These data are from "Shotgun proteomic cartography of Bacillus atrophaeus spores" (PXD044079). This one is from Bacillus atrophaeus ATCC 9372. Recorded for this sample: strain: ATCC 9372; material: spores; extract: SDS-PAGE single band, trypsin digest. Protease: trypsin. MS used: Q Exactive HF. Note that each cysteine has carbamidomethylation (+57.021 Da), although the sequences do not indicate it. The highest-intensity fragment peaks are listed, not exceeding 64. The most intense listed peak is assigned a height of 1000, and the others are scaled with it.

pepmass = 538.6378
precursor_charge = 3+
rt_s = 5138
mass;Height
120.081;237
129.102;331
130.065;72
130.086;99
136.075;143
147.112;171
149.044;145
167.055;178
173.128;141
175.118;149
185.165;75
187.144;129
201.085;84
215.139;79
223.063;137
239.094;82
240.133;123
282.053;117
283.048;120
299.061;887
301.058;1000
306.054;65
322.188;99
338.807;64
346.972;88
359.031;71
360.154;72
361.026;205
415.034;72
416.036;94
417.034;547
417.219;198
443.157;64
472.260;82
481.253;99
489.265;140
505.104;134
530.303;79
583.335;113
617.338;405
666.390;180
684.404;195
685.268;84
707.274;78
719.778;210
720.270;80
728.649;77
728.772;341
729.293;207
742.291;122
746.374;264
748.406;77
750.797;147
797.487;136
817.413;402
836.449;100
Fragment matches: y1 +R 175.12, y3 +NQ 417.22, y4 +L 530.30, y5 +S 617.34, y6 +E 746.37, y7 +A 817.41, b6 684.40, b7 +I 797.49, b6-H2O 666.39
Match: KNNILTIAESLNQR (99%)
Chemical formula: C68H120N22O23 | Calculated monoisotopic mass: 1612.8897 Da | Share of listed intensity explained: 20% | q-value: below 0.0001 | Organism: Bacillus atrophaeus | Neutral mass: 1612.892 Da | Stretches of unproven order: K1-T6, N12-Q13